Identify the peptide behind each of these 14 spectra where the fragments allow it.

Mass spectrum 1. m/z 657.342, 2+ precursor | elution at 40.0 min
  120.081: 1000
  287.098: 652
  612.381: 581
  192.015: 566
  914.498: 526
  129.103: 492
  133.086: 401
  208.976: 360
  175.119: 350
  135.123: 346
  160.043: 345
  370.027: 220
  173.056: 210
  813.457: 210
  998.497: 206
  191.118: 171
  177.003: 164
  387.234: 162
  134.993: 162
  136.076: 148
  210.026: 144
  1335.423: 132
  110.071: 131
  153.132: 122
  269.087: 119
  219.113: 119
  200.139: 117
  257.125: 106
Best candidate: DGNITGIQQFSK[+6.0201]
ID confidence: 99%
Calculated mass: 1312.6719 Da
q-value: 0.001
Ions assigned:
y1	153.132
y3	387.234
y7	813.457
y8	914.498
b2	173.056
b3	287.098
y1-H2O	135.123
b3-H2O	269.087
imm. F	120.081

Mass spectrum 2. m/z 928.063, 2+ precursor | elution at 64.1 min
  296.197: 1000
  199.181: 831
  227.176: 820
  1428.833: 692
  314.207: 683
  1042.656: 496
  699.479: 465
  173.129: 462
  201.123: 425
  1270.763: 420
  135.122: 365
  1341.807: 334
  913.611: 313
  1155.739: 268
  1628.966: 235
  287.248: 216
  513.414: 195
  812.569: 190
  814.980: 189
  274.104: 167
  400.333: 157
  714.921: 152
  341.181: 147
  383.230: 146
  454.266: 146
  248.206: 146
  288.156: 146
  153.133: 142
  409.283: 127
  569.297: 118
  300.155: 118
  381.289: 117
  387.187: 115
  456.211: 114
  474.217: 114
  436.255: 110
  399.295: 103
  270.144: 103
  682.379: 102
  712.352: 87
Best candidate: ILSISADIETIGEILK[+6.0201]K[+6.0201]
ID confidence: 99%
Calculated mass: 1854.1116 Da
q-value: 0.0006
Ions assigned:
y1	153.133
y2	287.248
y3	400.333
y4	513.414
y6	699.479
y7	812.569
y8	913.611
y9	1042.656
y10	1155.739
y11	1270.763
y12	1341.807
y13	1428.833
y13++	714.921
y15	1628.966
y15++	814.980
b2	227.176
b3	314.207
y1-H2O	135.122
b3-H2O	296.197
b4-H2O	409.283
b7-H2O	682.379
a2	199.181
internal LS-CO	173.129
internal LS	201.123
internal LK[+6.0201]	248.206
internal SIS-H2O	270.144
internal SAD	274.104
internal SIS	288.156
internal ADI	300.155
internal ISAD	387.187

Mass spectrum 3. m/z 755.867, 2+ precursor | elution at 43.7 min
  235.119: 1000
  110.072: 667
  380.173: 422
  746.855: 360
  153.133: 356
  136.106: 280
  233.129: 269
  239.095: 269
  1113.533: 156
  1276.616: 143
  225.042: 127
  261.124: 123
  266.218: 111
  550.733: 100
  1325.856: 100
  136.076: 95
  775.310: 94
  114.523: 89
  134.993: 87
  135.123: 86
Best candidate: HPYFDDLDNQIK[+6.0201]
ID confidence: 90%
Calculated mass: 1509.7195 Da
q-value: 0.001
Ions assigned:
y1	153.133
y2	266.218
y10	1276.616
b2	235.119
b6	775.310
y1-H2O	135.123
y1-NH3	136.106
b3-H2O	380.173
precursor-H2O++	746.855
internal PY-CO	233.129
internal PY	261.124
imm. H	110.072
imm. Y	136.076

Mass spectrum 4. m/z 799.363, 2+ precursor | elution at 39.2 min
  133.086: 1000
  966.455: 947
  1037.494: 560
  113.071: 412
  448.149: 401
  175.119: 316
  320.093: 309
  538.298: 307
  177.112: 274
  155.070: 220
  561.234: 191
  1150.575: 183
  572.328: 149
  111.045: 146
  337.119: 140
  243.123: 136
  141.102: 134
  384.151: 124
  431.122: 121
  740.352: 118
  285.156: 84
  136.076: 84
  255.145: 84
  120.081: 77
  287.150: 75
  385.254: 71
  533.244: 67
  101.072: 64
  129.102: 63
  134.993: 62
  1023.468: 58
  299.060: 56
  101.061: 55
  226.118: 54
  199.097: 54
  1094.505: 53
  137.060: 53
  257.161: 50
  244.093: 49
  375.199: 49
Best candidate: [+57.0215]-M[+15.9949]DQIAPESDYSLR
ID confidence: 65%
Competing matches: M[+15.9949]D[+57.0215]QIAPESDYSLR, probability 10%
Ions assigned for the first candidate:
y1	175.119
y4	538.298
y6	740.352
y8	966.455
y9	1037.494
y10	1150.575
b2	320.093
b3	448.149
b4	561.234
b3-CH4SO	384.151
b3-NH3	431.122
internal DQ	244.093
imm. Q	101.072
imm. Y	136.076

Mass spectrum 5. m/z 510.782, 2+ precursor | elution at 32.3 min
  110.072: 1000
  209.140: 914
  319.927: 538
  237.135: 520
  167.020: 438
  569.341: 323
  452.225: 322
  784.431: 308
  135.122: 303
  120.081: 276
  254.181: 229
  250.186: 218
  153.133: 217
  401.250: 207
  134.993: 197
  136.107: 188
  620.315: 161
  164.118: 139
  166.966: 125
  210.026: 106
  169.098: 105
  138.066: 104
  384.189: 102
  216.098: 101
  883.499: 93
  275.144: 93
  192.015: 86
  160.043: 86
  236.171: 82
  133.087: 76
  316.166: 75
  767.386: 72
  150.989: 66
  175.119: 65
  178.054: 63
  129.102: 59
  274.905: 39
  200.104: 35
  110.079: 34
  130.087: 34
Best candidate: HVTNPAFTK[+6.0201]
ID confidence: 99%
Calculated mass: 1019.5496 Da
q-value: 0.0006
Ions assigned:
y1	153.133
y2	254.181
y3	401.250
y5	569.341
y7	784.431
y8	883.499
b2	237.135
b4	452.225
b5++	275.144
b6	620.315
b7	767.386
y1-H2O	135.122
y1-NH3	136.107
y2-H2O	236.171
a2	209.140
internal PA	169.098
internal TN	216.098
internal PAF	316.166
internal TNPA	384.189
imm. H	110.072
imm. F	120.081

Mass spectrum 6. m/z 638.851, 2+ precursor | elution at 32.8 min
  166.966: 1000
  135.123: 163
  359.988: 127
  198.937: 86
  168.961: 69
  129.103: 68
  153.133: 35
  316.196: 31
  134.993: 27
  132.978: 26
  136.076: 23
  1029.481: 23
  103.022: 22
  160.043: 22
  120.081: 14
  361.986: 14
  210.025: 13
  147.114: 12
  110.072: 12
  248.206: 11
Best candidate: LK[+6.0201]NQLNEDYK[+6.0201]
ID confidence: 70%
Ions assigned:
y1	153.133
y2	316.196
y8	1029.481
b2	248.206
y1-H2O	135.123
imm. Y	136.076

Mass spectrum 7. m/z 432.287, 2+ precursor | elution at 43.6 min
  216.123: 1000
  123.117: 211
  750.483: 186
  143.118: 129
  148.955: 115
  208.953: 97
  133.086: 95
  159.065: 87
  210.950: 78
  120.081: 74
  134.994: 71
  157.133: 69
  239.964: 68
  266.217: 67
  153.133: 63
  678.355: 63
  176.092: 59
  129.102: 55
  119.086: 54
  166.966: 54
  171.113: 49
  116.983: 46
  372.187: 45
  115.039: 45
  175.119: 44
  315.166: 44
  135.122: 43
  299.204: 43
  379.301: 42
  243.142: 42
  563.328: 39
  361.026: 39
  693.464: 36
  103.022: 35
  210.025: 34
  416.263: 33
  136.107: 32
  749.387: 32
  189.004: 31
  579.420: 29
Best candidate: LGNSLLLK[+6.0201]
ID confidence: 99%
Calculated mass: 862.5583 Da
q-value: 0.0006
Ions assigned:
y1	153.133
y2	266.217
y3	379.301
y5	579.420
y6	693.464
y7	750.483
b2	171.113
b4	372.187
y1-H2O	135.122
y1-NH3	136.107
a2	143.118

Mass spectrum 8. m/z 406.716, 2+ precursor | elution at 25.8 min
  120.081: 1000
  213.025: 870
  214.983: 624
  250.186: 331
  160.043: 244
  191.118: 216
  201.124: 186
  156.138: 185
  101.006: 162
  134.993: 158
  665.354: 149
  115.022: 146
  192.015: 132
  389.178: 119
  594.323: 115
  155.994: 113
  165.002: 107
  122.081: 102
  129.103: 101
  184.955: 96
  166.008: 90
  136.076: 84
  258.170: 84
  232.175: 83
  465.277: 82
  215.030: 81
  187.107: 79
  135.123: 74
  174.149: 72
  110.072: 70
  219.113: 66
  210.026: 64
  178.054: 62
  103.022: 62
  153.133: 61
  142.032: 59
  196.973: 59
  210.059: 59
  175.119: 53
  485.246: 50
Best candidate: FAESQPK[+6.0201]
ID confidence: 99%
Calculated mass: 811.4171 Da
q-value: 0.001
Ions assigned:
y1	153.133
y2	250.186
y4	465.277
y5	594.323
y6	665.354
b2	219.113
y1-H2O	135.123
y2-H2O	232.175
a2	191.118
imm. F	120.081

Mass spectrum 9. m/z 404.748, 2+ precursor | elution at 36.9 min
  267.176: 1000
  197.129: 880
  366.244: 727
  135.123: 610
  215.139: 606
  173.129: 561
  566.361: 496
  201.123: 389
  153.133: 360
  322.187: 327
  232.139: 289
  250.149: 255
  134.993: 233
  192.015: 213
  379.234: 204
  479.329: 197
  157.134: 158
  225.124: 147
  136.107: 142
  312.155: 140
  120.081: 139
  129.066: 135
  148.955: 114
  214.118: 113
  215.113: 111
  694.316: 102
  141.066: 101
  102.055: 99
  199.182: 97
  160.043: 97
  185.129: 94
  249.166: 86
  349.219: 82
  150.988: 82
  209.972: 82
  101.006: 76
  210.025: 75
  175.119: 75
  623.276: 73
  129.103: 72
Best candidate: ELSLVNK[+6.0201]
ID confidence: 99%
Calculated mass: 807.4797 Da
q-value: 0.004
Ions assigned:
y1	153.133
y2	267.176
y3	366.244
y4	479.329
y5	566.361
y1-H2O	135.123
y1-NH3	136.107
y2-H2O	249.166
y2-NH3	250.149
y3-NH3	349.219
b2-H2O	225.124
b3-H2O	312.155
a1	102.055
a2	215.139
internal LS-CO	173.129
internal LS	201.123
internal VN	214.118

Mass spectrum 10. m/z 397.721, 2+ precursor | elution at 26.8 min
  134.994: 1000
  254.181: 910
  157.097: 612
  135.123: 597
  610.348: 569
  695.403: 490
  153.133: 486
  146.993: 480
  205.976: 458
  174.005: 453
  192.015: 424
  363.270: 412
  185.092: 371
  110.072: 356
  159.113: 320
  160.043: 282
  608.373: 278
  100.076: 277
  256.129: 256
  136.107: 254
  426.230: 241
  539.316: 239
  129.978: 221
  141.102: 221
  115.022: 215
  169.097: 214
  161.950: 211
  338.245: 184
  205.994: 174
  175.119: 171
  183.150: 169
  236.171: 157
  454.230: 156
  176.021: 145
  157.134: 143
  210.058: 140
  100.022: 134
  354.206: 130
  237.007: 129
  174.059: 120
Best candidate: SPALGDTK[+6.0201]
ID confidence: 99%
Calculated mass: 793.4277 Da
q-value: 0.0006
Ions assigned:
y1	153.133
y2	254.181
y5	539.316
y6	610.348
y7++	354.206
b2	185.092
b3	256.129
y1-H2O	135.123
y1-NH3	136.107
y2-H2O	236.171
a2	157.097
internal PALGD	454.230

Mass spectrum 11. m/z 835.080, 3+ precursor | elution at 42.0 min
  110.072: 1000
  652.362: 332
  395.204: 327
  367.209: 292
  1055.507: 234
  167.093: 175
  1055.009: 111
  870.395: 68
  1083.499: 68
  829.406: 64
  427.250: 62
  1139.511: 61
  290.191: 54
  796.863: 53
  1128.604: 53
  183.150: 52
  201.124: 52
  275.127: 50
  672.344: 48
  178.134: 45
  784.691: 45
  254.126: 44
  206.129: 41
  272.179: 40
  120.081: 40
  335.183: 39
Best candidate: LSGHPEFEAGNVHTDFIPQHHK[+6.0201]
ID confidence: 90%
Calculated mass: 2502.2136 Da
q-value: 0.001
Ions assigned:
y2	290.191
y3	427.250
y5	652.362
y18++	1055.009
b2	201.124
b4	395.204
b11	1139.511
y2-H2O	272.179
a4	367.209
precursor-NH3+++	829.406
internal HH	275.127
imm. H	110.072
imm. F	120.081
y18++ 13C	1055.507

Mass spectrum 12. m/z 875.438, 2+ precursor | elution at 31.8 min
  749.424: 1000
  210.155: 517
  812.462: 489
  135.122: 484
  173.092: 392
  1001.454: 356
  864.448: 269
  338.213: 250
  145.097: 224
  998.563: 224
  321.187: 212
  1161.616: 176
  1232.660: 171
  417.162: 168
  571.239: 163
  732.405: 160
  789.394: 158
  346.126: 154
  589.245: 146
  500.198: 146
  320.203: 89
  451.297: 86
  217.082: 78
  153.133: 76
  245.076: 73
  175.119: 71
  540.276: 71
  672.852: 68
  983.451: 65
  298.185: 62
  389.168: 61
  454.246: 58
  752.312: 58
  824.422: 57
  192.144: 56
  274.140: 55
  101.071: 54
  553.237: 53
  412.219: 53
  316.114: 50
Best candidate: TATDEAYK[+6.0201]DPSNLQGK[+6.0201]
ID confidence: 99%
Calculated mass: 1748.8620 Da
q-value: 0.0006
Ions assigned:
y1	153.133
y2	210.155
y3	338.213
y4	451.297
y7	749.424
y8	864.448
y9	998.563
y10	1161.616
y11	1232.660
y14++	789.394
b2	173.092
b3	274.140
b4	389.168
b6	589.245
b7	752.312
b9	1001.454
y1-H2O	135.122
y2-H2O	192.144
y3-H2O	320.203
y3-NH3	321.187
y7-NH3	732.405
y12-NH3++	672.852
b5-H2O	500.198
b6-H2O	571.239
b9-H2O	983.451
a2	145.097
internal TD	217.082
internal DE	245.076
internal YK[+6.0201]	298.185
internal DEA	316.114
internal TDE	346.126
internal PSNL	412.219
internal ATDE	417.162
internal PSNLQ	540.276
imm. Q	101.071

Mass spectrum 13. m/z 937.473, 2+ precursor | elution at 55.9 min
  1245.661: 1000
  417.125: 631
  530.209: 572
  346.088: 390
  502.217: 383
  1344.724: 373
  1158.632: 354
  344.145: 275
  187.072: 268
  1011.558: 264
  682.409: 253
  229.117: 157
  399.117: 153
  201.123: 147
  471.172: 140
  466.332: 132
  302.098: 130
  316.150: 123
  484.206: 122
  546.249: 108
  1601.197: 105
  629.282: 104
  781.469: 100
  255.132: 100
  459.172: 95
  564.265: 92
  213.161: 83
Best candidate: ADDDLVSFTEVTDTLVK[+6.0201]
ID confidence: 99%
Calculated mass: 1872.9300 Da
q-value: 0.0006
Ions assigned:
y4	466.332
y6	682.409
y7	781.469
y9	1011.558
y10	1158.632
y11	1245.661
y12	1344.724
b2	187.072
b3	302.098
b4	417.125
b5	530.209
b6	629.282
b4-H2O	399.117
a5	502.217
internal VT	201.123
internal LV	213.161
internal DL	229.117
internal VTD	316.150
internal DDL	344.145
internal DDD	346.088
internal DDDL	459.172

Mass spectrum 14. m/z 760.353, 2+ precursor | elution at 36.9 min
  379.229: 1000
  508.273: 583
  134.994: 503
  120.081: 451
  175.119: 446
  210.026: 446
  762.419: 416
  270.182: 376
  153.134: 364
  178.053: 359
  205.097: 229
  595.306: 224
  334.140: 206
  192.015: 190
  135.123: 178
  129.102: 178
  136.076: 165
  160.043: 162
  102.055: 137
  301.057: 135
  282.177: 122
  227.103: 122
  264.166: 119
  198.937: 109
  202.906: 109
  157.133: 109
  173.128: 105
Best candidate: FGEYNSNISPEEK[+6.0201]
ID confidence: 99%
Calculated mass: 1518.6934 Da
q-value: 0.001
Ions assigned:
y1	153.134
y2	282.177
y4	508.273
y5	595.306
b2	205.097
b3	334.140
y1-H2O	135.123
y2-H2O	264.166
imm. E	102.055
imm. F	120.081
imm. Y	136.076

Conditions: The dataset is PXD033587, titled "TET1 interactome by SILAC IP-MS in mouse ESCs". Biological source: Mus musculus. Sample conditions: material: embryonic stem cells; silac mix: Tet1 FLAG IP (light) vs empty vector IP (heavy). Protein cleavage by trypsin. Acquisition details: instrument LTQ Orbitrap Velos, fragmentation HCD.